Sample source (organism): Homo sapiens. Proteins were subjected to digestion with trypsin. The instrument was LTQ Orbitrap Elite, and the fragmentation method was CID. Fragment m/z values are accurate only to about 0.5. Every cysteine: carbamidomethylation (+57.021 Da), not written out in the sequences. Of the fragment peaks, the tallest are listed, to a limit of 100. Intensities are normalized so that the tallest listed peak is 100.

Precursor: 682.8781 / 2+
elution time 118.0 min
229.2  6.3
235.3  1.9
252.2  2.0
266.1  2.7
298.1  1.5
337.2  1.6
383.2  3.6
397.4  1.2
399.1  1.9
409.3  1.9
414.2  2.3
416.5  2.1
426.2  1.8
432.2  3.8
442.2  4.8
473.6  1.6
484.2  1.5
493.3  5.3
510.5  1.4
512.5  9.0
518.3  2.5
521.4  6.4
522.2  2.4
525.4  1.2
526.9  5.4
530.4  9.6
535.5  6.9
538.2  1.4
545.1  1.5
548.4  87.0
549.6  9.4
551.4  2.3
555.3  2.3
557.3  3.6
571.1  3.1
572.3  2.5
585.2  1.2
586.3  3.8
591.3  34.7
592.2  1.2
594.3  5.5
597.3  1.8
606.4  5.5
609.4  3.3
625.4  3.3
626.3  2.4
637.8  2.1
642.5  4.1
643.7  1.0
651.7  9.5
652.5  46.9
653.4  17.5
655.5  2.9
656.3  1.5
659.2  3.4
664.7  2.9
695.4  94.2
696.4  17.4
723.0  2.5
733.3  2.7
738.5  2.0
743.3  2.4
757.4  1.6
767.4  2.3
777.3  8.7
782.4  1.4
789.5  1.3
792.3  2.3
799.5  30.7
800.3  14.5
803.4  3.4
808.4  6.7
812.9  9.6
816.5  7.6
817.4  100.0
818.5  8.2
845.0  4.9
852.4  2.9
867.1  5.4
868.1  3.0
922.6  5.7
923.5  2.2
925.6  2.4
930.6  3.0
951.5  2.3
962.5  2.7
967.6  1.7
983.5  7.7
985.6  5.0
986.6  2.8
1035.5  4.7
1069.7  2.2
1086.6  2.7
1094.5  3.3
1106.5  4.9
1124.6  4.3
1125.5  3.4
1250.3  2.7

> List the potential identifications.
IDTINLFPATLF (secure)

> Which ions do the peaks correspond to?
[(817.4, "b(7)"), (695.4, "y(6)"), (548.4, "y(5)"), (652.5, "b(6)-H2O"), (799.5, "b(7)-H2O"), (696.4, "y(6) isotope"), (800.3, "b(7)-H2O isotope"), (530.4, "y(5)-H2O"), (549.6, "y(5) isotope"), (818.5, "b(7) isotope"), (808.4, "y(7)"), (229.2, "b(2)"), (922.6, "y(8)"), (985.6, "b(9)"), (1035.5, "y(9)"), (557.3, "b(5)"), (986.6, "b(9) isotope"), (1086.6, "b(10)"), (923.5, "y(8) isotope"), (1069.7, "b(10)-NH3")]

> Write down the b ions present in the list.
b2, b5, b7, b9 and b10.

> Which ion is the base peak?
The annotation at m/z 817.4 is b(7), which stands for the first 7 residues (IDTINLF), charge 1+.

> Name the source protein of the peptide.
Ceruloplasmin (CP, P00450), residues 311 to 322.